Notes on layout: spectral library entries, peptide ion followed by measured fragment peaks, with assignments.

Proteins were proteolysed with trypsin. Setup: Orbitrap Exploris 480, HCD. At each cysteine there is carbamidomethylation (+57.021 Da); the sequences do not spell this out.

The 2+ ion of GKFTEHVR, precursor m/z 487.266
110.0715   0.045 <immonium H>;
112.0868   0.025 <immonium R-17>;
115.0864   0.031;
116.0706   0.022;
120.0807   0.053 <immonium F>;
122.0810   0.067;
129.1021   1.000;
130.0874   0.034;
133.0429   0.027;
139.0864   0.022;
141.1021   0.039;
143.1176   0.030;
145.0970   0.024;
147.1127   0.104;
155.0817   0.023;
158.0920   0.037 <y1-17>;
169.0969   0.064 <b2-17>;
171.1125   0.031;
171.1491   0.097;
173.0922   0.026;
175.1187   0.258 <y1>;
178.0532   0.066;
186.1233   0.203 <b2>;
187.1442   0.026;
199.1443   0.029;
200.1388   0.034;
201.0872   0.023;
204.1347   0.034;
215.1390   0.044;
216.0980   0.034;
228.1347   0.054;
229.1183   0.022;
244.1658   0.141;
257.1617   0.028 <y2-17>;
258.1486   0.023;
260.1960   0.053;
271.1765   0.022;
272.0701   0.022;
272.1716   0.157;
274.1876   0.096 <y2>;
284.1229   0.039;
304.1653   0.022;
315.1807   0.050 <b3-18>;
333.1919   0.050 <b3>;
394.7047   0.034 <y6^2>;
411.2461   0.079 <y3>;
469.2393   0.030;
477.7534   0.025;
478.2509   0.030;
484.3214   0.024;
515.2284   0.022;
540.2853   0.074 <y4>;
584.3519   0.055;
641.3351   0.244 <y5>;
673.3445   0.028;
729.3712   0.029;
731.3719   0.036;
756.4307   0.030;
757.4258   0.031;
770.3916   0.043 <y6-18>;
771.3854   0.053;
777.4070   0.074;
788.4043   0.411 <y6>;
843.4658   0.085
Match probability: 99%